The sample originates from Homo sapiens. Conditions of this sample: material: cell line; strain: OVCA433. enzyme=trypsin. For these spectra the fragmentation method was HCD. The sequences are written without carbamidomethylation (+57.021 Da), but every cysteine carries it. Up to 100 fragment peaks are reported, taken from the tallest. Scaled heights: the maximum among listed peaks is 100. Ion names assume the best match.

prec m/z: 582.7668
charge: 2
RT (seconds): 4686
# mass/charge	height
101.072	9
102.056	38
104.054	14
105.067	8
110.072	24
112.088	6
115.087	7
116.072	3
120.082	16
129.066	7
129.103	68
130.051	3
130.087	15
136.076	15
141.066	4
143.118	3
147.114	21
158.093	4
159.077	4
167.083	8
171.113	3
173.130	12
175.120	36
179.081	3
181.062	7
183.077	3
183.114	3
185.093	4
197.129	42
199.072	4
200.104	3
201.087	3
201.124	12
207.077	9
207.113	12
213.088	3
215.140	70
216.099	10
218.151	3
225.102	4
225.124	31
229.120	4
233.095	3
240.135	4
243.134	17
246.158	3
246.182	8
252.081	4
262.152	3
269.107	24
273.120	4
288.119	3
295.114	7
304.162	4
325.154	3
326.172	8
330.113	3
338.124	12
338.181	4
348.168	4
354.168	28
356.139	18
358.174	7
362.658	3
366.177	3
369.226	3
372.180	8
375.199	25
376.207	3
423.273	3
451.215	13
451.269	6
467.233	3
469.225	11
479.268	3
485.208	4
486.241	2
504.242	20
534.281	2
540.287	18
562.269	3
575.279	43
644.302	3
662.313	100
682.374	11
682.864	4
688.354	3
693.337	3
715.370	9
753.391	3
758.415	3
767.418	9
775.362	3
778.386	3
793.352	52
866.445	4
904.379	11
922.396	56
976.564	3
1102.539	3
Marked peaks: y1 +R at 175.120, y2 +E at 304.162, y3 +A at 375.199, y4 +E at 504.242, y5 +A at 575.279, y6 +S at 662.313, y7 +M at 793.352, y8 +E at 922.396, b2 +Q[Deamidated]L at 243.134, b3 +E at 372.180, y1-NH3 at 158.093, y3-NH3 at 358.174, y6-H2O at 644.302, y8-H2O at 904.379, b2-H2O at 225.124, b3-H2O at 354.168, b4-H2O at 485.208, a1 at 102.056, a2 at 215.140, internal-SA-H2O at 141.066, internal-SA at 159.077, internal-AE-H2O at 183.077, internal-AE at 201.087, internal-SAE at 288.119, immonium M at 104.054, immonium R-NH3 at 112.088
Call: Q[Deamidated]LEMSAEAER 99%
Mods: deamidation on Q1
Calculated mass: 1163.5129 Da
Error: +5.3 ppm
Cleavages seen: 8 of 9
Protein match: Plectin (PLEC, Q15149)